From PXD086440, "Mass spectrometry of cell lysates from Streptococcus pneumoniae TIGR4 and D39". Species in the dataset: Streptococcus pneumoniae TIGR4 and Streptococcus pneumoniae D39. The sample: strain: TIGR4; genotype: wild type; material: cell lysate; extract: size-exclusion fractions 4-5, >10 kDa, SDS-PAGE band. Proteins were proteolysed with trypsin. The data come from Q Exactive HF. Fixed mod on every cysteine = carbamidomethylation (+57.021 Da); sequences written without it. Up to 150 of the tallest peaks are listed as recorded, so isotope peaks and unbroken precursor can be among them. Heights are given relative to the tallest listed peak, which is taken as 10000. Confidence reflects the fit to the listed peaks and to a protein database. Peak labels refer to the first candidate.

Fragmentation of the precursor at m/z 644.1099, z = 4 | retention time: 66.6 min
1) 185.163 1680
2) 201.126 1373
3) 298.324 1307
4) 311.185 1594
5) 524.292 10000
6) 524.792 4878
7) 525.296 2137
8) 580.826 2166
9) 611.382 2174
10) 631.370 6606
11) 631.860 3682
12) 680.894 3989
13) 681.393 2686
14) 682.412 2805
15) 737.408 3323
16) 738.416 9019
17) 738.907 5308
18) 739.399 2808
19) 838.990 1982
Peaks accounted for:
311.185 → PGR internal
524.292 → y_10(2+)
524.792 → y_10(2+) iso1
525.296 → y_10(2+) iso2
580.826 → y_11(2+)
611.382 → b_6
631.370 → y_12(2+)
680.894 → y_13(2+)
681.393 → y_13(2+) iso1
682.412 → b_7
737.408 → y_7
738.416 → y_14(2+)
Potential peptides:
- KVAAQLASESIDVTLPGRPVATGHR	0.90
PTMs: none | Precursor mass error: +0.8 ppm | Share of listed intensity explained: 74% | Bonds covered: 8 of 24 | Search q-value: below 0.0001 | Protein: Phenylalanine--tRNA ligase alpha subunit (pheS, Q04LU1) | Precursor neutral mass: 2572.410 Da | Stretches of unproven order: K1-L6, S8-I11, P16-R18, P19-R25